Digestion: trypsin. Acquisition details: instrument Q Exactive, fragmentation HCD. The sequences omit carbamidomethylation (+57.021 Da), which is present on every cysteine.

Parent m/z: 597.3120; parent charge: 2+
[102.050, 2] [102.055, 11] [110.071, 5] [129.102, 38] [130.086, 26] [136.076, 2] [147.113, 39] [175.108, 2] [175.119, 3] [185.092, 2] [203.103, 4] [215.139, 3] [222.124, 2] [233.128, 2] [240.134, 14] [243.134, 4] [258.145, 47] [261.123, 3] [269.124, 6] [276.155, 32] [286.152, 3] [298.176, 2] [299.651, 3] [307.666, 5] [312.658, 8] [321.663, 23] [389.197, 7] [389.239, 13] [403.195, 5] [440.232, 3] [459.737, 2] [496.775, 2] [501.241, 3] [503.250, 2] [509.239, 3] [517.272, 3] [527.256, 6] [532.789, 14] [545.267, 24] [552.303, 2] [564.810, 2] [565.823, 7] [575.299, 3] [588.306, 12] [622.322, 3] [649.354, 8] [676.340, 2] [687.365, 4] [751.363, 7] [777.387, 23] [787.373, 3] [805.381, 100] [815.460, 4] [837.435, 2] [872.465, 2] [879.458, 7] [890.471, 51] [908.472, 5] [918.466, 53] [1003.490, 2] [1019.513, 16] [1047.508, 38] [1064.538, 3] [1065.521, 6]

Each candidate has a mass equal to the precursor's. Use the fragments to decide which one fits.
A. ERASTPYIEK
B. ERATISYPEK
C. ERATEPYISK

Option A. Looking at matched b and y ions, we get 16 for A, 9 for B and 6 for C.

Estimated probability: 99%
Interpreted peaks:
ion	m/z
y_1	147.113
y_2	276.155
y_3	389.239
y_4	552.303
y_5	649.354
y_7	837.435
y_8	908.472
y_9(2+)	532.789
b_2	286.152
b_5	545.267
b_6(2+)	321.663
b_7	805.381
b_7(2+)	403.195
b_8	918.466
b_8(2+)	459.737
b_9	1047.508
y_1-18	129.102
y_1-17	130.086
y_2-18	258.145
b_2-17	269.124
b_5-18	527.256
b_6-18(2+)	312.658
b_7-18	787.373
a_1	102.055
a_5	517.272
a_7	777.387
a_8	890.471
a_9	1019.513
parent-18(2+)	588.306
IE-28 internal	215.139
PY-28 internal	233.128
IE internal	243.134
PY internal	261.123
PYIE internal	503.250
immonium Y	136.076